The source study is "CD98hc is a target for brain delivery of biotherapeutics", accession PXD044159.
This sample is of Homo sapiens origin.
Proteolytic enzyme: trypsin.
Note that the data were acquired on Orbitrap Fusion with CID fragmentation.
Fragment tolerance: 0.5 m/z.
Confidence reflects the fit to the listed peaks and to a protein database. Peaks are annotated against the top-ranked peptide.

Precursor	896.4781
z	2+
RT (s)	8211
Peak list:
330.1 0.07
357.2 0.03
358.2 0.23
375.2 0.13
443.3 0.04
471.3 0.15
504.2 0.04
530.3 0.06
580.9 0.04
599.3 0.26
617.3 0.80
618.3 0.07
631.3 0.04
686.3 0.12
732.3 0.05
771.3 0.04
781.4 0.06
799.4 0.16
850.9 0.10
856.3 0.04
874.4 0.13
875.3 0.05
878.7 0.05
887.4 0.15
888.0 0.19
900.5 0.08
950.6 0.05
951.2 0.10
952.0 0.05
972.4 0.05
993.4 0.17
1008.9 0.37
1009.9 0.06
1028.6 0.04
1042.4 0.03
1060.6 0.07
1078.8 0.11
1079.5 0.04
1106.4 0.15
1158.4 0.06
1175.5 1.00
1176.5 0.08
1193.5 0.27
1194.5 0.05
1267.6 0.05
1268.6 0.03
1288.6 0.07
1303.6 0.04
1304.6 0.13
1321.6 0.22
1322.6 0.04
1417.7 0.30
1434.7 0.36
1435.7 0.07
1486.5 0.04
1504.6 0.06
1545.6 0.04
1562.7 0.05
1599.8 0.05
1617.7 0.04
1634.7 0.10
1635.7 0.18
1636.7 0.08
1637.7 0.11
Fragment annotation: 375.2 -> y3 +SLR; 504.2 -> y4 +E; 617.3 -> y5 +L; 732.3 -> y6 +D; 993.4 -> y8 +TC(cam); 1106.4 -> y9 +L; 1193.5 -> y10 +S; 1321.6 -> y11 +Q; 1434.7 -> y12 +L; 358.2 -> b1 +(tmt)-Q; 471.3 -> b2 +L; 599.3 -> b3 +Q; 686.3 -> b4 +S; 799.4 -> b5 +L; 900.5 -> b6 +T; 1060.6 -> b7 +C(cam); 1175.5 -> b8 +D; 1288.6 -> b9 +L; 1417.7 -> b10 +E; 1504.6 -> b11 +S; 1617.7 -> b12 +L; 357.2 -> y3-H2O; 874.4 -> y7-H2O; 1303.6 -> y11-H2O; 1304.6 -> y11-NH3; 781.4 -> b5-H2O; 1042.4 -> b7-H2O; 1158.4 -> b8-NH3; 1599.8 -> b12-H2O; 330.1 -> a1; 443.3 -> a2; 771.3 -> a5; 887.4 -> p-H2O²⁺; 618.3 -> y5+i; 1194.5 -> y10+i; 1322.6 -> y11+i; 1435.7 -> y12+i
Best match: (tmt)-QLQSLTC(cam)DLESLR
How sure: 99%
Formula: C72[13C]4H131N20[15N]O26S | Precursor error: +1.0 ppm | Matched intensity: 73% | Cleavages seen: 12 of 12 | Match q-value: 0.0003 | Source protein: Glial fibrillary acidic protein (GFAP, P14136)